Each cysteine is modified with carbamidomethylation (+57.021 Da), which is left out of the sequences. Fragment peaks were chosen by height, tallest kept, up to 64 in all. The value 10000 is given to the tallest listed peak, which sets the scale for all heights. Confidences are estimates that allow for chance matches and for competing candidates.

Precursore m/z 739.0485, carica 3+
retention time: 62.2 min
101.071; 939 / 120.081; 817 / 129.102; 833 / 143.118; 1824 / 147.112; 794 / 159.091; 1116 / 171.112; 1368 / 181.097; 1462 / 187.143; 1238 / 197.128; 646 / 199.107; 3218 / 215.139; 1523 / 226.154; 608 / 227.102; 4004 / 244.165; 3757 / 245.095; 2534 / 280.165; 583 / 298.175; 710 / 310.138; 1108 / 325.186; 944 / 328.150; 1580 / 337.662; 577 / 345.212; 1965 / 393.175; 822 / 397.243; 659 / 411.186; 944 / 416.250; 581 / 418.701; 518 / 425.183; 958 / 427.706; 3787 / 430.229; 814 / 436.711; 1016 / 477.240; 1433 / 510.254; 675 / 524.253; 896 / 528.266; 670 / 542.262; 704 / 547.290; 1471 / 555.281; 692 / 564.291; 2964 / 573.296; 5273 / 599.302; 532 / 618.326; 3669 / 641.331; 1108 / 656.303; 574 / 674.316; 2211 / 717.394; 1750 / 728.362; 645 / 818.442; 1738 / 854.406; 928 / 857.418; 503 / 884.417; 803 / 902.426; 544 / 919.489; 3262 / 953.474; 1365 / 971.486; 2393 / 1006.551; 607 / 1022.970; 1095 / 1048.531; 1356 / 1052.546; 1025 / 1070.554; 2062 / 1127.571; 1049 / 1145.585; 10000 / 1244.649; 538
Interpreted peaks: y1 +K 147.112, y2 +P 244.165, y3 +T 345.212, y4 +A 416.250, y5 +M 547.290, y6 +A 618.326, y7 +V 717.394, y8 +T 818.442, y9 +T 919.489, y10 +E 1048.531, y11 +P 1145.585, y11(2+) 573.296, y12 +V 1244.649, b2 +LT 215.139, b4 +QS 430.229, b6 +PM(+15.99) 674.316, b9 +PTV 971.486, b10 +V 1070.554, y1-18 129.102, y2-18 226.154, y11-18 1127.571, y11-18(2+) 564.291, b2-18 197.128, b3-18 325.186, b5-17 510.254, b6-18 656.303, b8-18 854.406, b9-18 953.474, b10-64 1006.551, b10-18 1052.546, a2 187.143, int VA-28 143.118, int VA 171.112, int PT-18 181.097, int PT 199.107, int PE 227.102, int PM(+15.99) 245.095, int PTV-18 280.165, int PTV 298.175, int PET-18 310.138, int PET 328.150, int PTVV 397.243, int PETTV 528.266, int PM(+15.99)PTV 542.262, int PETTVA 599.302, int PM(+15.99)PTVV 641.331, imm(Q) 101.071
Putative peptide: LTQSPM(+15.99)PTVVPETTVAMATPK
Estimated confidence: firm
Error: -1.8 ppm
Intensity explained: 83%
Backbone bonds with an ion: 15 of 20
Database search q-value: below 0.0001
Observed mass: 2214.124 Da

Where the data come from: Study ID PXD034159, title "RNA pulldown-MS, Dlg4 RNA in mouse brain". Taxonomy: Mus musculus. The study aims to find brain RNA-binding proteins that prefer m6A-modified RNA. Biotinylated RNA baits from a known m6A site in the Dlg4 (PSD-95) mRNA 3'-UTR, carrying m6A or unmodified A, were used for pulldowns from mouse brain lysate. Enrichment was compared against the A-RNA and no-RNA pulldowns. The sample: material: brain lysate; extract: RNA pulldown eluate (biotin elution). For digestion, trypsin was used. These spectra were measured on Q Exactive HF.